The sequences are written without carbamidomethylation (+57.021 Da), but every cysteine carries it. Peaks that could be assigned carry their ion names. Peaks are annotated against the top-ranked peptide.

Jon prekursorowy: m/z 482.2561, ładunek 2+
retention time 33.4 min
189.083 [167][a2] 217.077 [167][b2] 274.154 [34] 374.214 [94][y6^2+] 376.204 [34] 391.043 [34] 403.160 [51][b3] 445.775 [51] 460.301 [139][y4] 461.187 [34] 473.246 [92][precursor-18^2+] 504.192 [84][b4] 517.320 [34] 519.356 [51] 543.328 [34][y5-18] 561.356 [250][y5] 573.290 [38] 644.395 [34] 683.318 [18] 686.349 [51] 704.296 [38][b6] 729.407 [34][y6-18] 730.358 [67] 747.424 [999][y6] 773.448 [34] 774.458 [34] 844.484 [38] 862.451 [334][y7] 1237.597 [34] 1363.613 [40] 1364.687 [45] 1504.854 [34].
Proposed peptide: TDWTSLLK
Chance of being right: 99%
Modifications: none; Error: -10.0 ppm; Matched intensity: 77%; Backbone bonds with an ion: 5 of 7; Neutral mass: 962.498 Da; Stretches of unproven order: S5-L6, L7-K8

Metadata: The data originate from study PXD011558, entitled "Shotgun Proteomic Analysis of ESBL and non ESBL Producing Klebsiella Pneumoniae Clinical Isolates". Sample organism: Klebsiella pneumoniae subsp. pneumoniae KP5-1. The protease here was trypsin. These spectra were measured on TripleTOF 5600.